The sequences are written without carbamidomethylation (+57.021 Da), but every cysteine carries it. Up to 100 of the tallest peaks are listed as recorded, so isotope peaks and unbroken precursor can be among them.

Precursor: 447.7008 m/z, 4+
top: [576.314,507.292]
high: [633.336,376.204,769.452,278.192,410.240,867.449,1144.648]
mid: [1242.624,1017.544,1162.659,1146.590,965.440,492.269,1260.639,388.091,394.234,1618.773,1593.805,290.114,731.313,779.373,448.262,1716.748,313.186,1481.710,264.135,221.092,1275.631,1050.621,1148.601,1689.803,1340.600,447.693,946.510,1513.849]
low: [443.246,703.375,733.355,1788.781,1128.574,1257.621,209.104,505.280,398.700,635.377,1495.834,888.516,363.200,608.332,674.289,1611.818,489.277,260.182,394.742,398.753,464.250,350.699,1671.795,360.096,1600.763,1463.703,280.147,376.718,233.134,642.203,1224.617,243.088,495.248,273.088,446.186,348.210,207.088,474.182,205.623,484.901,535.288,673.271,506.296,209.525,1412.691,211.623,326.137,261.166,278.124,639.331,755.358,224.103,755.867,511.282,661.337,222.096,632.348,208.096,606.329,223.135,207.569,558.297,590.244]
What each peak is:
208.096: b4-H3PO4²⁺
209.104: b2
278.124: b3-H3PO4
363.200: y3
464.250: y4
535.288: y5
642.203: b5
673.271: b6-H3PO4
703.375: y7
946.510: y9
1017.544: y10
1128.574: y11-H2O
1146.590: y11
1257.621: y12-H2O
1275.631: y12
1412.691: y13
1481.710: y14-H3PO4
1618.773: y15-H3PO4
1716.748: y15
Best candidate: AHS[Phospho]HEEASRPAATSTR [90%]
PTMs: phosphorylation on S3
Chemical formula: C68H111N26O29P
Theoretical neutral mass: 1786.7748 Da
Precursor mass error: -0.4 ppm
Intensity explained: 12%
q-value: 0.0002
Order not shown by the fragments: S8-R9, P10-A11, S14-R16

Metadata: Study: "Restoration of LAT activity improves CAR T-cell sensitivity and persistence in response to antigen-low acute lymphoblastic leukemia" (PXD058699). The sample derives from Homo sapiens. Digestion of the proteins employed trypsin. Measured on Q Exactive HF-X. Processing: isotope clusters collapsed and converted to charge 1; other peaks left as measured.